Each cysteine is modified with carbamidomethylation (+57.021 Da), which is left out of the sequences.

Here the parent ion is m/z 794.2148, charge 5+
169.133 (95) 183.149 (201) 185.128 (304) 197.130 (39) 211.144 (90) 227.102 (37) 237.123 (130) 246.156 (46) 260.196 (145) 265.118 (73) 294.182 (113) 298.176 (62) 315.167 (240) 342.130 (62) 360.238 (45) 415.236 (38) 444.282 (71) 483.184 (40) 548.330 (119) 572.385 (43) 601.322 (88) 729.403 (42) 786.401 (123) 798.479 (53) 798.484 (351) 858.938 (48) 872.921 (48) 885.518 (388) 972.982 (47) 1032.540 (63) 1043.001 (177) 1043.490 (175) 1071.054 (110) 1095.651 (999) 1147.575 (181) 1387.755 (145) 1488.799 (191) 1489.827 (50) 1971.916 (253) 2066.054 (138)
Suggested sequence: AIIGENAFGHESGIHTHGVINNPLTYEPISPELVGRK (confidence 60%)
Annotation:
* 183.149 = int(PL-CO)
* 185.128 = b2+
* 211.144 = int(PL)
* 227.102 = int(EP)
* 237.123 = int(TY-CO)
* 265.118 = int(TY)
* 298.176 = int(PIS)
* 360.238 = y3+
* 548.330 = y10++
* 572.385 = y5+
* 798.484 = y7+
* 885.518 = y8+
* 1095.651 = y10+
* 1387.755 = y12+
* 1488.799 = y13+

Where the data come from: Sample from Nitrososphaera viennensis EN76. The digest was prepared with trypsin. Measured on Q Exactive Plus. Peaks come from MaxQuant's processed lists, in which most multiply charged fragments are given as 1+.